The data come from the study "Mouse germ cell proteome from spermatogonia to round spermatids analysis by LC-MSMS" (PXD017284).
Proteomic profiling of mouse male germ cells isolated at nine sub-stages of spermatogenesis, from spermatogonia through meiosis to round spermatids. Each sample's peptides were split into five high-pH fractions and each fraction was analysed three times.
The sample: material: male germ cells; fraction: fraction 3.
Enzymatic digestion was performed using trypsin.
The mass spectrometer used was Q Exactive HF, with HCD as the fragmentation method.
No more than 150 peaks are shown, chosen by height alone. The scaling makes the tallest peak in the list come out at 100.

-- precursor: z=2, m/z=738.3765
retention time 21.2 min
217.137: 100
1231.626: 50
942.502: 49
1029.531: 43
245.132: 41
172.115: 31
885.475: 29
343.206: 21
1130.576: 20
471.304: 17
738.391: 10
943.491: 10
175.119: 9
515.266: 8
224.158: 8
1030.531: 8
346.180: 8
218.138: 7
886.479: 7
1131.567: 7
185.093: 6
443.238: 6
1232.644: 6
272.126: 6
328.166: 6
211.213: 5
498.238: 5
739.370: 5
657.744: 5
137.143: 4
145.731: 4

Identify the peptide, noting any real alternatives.
MITTSGPTSEKPAR (secure)

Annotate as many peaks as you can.
y1 175.119
a2 217.137
a2 iso1 218.138
b2 245.132
b3-H2O 328.166
y3 343.206
b3 346.180
y8 2+ 443.238
y4 471.304
y10 2+ 515.266
y8 885.475
y8 iso1 886.479
y9 942.502
y10 1029.531
y10 iso1 1030.531
y11 1130.576
y12 1231.626